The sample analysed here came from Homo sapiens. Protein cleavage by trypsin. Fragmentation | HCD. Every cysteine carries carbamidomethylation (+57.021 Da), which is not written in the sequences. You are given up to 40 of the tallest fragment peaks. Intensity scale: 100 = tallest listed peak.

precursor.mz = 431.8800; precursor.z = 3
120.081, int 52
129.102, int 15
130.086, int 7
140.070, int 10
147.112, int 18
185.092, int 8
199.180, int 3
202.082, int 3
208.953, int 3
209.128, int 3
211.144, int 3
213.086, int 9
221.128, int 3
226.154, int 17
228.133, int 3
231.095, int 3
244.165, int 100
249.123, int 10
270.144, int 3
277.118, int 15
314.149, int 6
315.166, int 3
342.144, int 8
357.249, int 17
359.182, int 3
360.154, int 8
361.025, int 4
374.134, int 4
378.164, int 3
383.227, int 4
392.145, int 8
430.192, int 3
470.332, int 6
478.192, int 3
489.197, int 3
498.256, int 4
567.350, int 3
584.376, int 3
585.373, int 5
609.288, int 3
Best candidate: ETFEDSNLIPK picked at isotope +1 [0.70]; alternatively ETFEDSN(deam)LIPK [0.20]
Protein match: Asparagine synthetase [glutamine-hydrolyzing] (ASNS, P08243)
Protein's organism: Homo sapiens
Precursor neutral mass: 1292.618 Da (M+1 peak)
Peaks accounted for (best match): F immonium = 120.08 | y1-H2O = 129.10 | y1-NH3 = 130.09 | y1 = 147.11 | internal SN = 202.08 | internal IP = 211.14 | b2-H2O = 213.09 | internal TF-CO = 221.13 | y2-H2O = 226.15 | internal NL = 228.13 | b2 = 231.10 | y2 = 244.17 | internal TF = 249.12 | internal FE = 277.12 | internal SNL = 315.17 | y3 = 357.25 | b3-H2O = 360.15 | internal FED-H2O = 374.13 | b3 = 378.16 | internal FED = 392.15 | internal DSNL = 430.19 | y4 = 470.33 | b4-H2O = 489.20 | y5-NH3 = 567.35 | y5 = 584.38